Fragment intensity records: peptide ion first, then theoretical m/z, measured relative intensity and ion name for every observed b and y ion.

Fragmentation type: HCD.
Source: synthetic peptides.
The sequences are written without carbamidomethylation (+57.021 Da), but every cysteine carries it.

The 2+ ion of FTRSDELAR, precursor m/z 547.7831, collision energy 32
175.12:100 = y1
246.16:7 = y2
249.12:16 = b2
359.24:42 = y3
368.67:5 = b6^2
405.22:14 = b3
423.73:12 = y7^2
425.21:2 = b7^2
460.73:2 = b8^2
474.25:11 = y8^2
488.28:81 = y4
492.26:2 = b4
603.31:15 = y5
607.28:81 = b5
690.34:58 = y6
736.33:61 = b6
849.41:45 = b7
920.45:58 = b8

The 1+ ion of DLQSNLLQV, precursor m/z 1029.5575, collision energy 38
118.09:1 = y1
229.12:100 = b2
246.14:35 = y2
357.18:70 = b3
359.23:5 = y3
444.21:17 = b4
558.25:13 = b5
671.34:41 = b6
784.42:2 = b7

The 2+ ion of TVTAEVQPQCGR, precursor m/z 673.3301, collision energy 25
175.12:1 = y1
201.12:24 = b2
232.14:3 = y2
302.17:11 = b3
373.17:1 = y6^2
373.21:7 = b4
392.17:5 = y3
422.71:1 = y7^2
487.23:2 = y8^2
502.25:15 = b5
520.23:2 = y4
522.75:2 = y9^2
573.27:21 = y10^2
601.32:11 = b6
617.28:100 = y5
622.81:1 = y11^2
729.38:8 = b7
745.34:45 = y6
826.43:1 = b8
844.41:28 = y7
954.49:1 = b9
973.45:17 = y8
1044.49:12 = y9
1114.52:1 = b10
1145.54:24 = y10
1171.54:1 = b11

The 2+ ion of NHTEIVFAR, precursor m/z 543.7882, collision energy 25
175.12:6 = y1
246.16:2 = y2
252.11:100 = b2
353.16:11 = b3
393.22:6 = y3
418.24:1 = y7^2
421.21:1 = b7^2
456.73:1 = b8^2
482.20:6 = b4
486.77:36 = y8^2
492.29:9 = y4
595.28:3 = b5
605.38:11 = y5
694.35:2 = b6
734.42:20 = y6
835.47:54 = y7
841.42:1 = b7
912.46:1 = b8
972.53:1 = y8